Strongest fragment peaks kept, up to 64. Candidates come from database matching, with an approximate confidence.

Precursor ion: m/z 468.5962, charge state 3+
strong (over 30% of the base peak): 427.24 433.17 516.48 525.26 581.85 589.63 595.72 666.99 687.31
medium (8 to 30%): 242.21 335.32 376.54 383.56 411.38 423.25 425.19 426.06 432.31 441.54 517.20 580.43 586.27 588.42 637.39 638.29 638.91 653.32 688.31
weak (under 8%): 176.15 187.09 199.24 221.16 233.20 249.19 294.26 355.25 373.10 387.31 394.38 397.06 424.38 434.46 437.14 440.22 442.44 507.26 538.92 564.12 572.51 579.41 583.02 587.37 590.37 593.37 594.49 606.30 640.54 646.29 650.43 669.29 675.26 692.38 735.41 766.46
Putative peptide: AGLLQSVEAEK(+8)DK(+8) (prob. 0.98)
Calculated mass: 1402.7639 Da | Explained intensity: 34% | Bond coverage: 6 of 12 | Protein's organism: Homo sapiens | Observed mass: 1402.767 Da | Stretches of unproven order: Q5-V7, A9-K13
Peak annotations:
mz,ion
242.21,b3
335.32,b7^2
355.25,b4
426.06,y11^3 or b9-18^2
525.26,y9^2
581.85,y10^2
588.42,y5-18
606.30,y5
638.29,y11^2
666.99,y12^2
669.29,b7
735.41,y6

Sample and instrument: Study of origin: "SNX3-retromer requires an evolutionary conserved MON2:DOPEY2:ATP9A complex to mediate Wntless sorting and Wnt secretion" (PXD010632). Species: Homo sapiens. The sample: strain: RPE-1; material: cell lysate; extract: GFP nanotrap immunoprecipitation; silac channels: GFP (light), GFP-SNX3 (medium), GFP-SNX12 (heavy). Cleavage enzyme: trypsin. Instrument: LTQ Orbitrap Velos, CID. Fragment masses are of low resolution, good to about 0.5 m/z.